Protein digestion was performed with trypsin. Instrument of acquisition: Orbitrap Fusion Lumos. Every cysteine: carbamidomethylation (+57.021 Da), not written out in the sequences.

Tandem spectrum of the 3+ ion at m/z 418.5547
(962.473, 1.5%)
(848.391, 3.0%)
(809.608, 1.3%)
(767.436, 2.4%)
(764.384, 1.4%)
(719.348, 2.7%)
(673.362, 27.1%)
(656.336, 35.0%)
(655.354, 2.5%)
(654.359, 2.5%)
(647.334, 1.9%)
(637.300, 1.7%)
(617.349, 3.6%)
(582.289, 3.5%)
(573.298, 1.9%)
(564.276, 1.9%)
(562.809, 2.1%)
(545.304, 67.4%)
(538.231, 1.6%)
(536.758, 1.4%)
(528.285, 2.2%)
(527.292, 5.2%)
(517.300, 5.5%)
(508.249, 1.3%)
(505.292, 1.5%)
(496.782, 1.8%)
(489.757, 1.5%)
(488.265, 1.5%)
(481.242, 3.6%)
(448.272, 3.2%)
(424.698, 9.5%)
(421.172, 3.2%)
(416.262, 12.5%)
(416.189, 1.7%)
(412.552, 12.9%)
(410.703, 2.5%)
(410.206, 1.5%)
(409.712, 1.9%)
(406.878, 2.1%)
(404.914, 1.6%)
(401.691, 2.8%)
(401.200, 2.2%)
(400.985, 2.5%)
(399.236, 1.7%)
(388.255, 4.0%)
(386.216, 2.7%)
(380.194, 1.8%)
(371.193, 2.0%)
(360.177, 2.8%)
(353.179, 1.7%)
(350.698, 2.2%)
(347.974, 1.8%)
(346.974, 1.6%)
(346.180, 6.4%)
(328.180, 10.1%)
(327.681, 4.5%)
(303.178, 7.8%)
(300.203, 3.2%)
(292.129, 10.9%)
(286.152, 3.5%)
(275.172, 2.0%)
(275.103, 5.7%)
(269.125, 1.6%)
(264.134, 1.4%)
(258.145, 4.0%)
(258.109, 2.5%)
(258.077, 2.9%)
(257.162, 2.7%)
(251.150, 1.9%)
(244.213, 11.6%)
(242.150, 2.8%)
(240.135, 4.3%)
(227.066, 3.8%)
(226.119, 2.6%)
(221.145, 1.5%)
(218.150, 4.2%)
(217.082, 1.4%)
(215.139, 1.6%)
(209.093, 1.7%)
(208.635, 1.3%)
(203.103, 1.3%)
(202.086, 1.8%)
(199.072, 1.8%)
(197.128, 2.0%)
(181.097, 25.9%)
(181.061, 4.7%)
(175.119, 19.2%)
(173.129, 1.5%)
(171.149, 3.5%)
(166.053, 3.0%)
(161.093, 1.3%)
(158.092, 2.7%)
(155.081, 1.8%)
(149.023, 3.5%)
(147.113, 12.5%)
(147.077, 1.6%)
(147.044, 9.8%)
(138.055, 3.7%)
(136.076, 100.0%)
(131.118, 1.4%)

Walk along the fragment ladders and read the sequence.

For the precursor at m/z 418.5547 in charge state 3+, the neutral mass is 1252.642 Da.

y-ion series, C-terminus onward, starting at 19.018 (water plus a proton):
y1 147.113: +128.095 = K
y2 275.172: +128.059 = Q
y3 388.255: +113.083 = L/I
y4 517.300: +129.045 = E
y5 654.359: +137.059 = H
y6 767.436: +113.077 = L/I
Spacing between the final y ion and MH+: 486.21 = an open gap

Together the steps give [gap 486.21]LHELQK, with each open stretch written as its mass. Mass does not tell L from I, so L stands for either.

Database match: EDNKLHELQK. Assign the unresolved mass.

EDNK weighs 486.207, for the gap of 486.21.
Total: 1252.641 Da calculated, 1252.642 Da from the precursor.

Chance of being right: 99%
Identified fragments: 147.113 [y1+] | 275.172 [y2+] | 388.255 [y3+] | 517.300 [y4+] | 654.359 [y5+] | 327.681 [y5++] | 767.436 [y6+] | 448.272 [y7++] | 505.292 [y8++] | 562.809 [y9++] | 257.162 [y2-H2O+] | 258.145 [y2-NH3+] | 496.782 [y8-NH3++] | 227.066 [b2-H2O+] | 582.289 [b5-H2O+] | 719.348 [b6-H2O+] | 360.177 [b6-H2O++] | 848.391 [b7-H2O+] | 424.698 [b7-H2O++] | 962.473 [b8-NH3+] | 481.242 [b8-H2O++] | 217.082 [a2+] | 412.552 [prec-H2O+++]